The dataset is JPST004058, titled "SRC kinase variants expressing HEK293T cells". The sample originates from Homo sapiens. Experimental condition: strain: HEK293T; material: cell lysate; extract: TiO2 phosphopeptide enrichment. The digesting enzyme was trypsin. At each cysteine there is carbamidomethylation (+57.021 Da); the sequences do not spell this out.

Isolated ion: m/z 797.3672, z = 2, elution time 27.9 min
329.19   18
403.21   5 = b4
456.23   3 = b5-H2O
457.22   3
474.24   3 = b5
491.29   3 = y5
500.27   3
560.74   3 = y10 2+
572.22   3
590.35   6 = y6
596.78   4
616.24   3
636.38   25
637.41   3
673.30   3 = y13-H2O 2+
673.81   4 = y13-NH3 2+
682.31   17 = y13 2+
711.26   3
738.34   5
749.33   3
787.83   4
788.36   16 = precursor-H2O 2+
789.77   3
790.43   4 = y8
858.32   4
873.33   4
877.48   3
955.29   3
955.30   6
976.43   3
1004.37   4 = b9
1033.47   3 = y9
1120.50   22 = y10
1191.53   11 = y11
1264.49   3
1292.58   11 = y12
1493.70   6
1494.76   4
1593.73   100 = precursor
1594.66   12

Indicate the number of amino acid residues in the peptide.
It has 15 residues.

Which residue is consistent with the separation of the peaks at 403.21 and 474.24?
The step is 71.03; alanine (A) has residue mass 71.04 and matches it.

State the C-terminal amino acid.
Residue: lysine (K).

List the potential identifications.
MVATASY(+79.97)EAVVSGTK (99%)

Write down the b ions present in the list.
b4, b5 and b9.

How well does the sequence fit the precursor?
With a calculated m/z of 797.3651, the error comes to +2.6 ppm.

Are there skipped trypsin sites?
None present.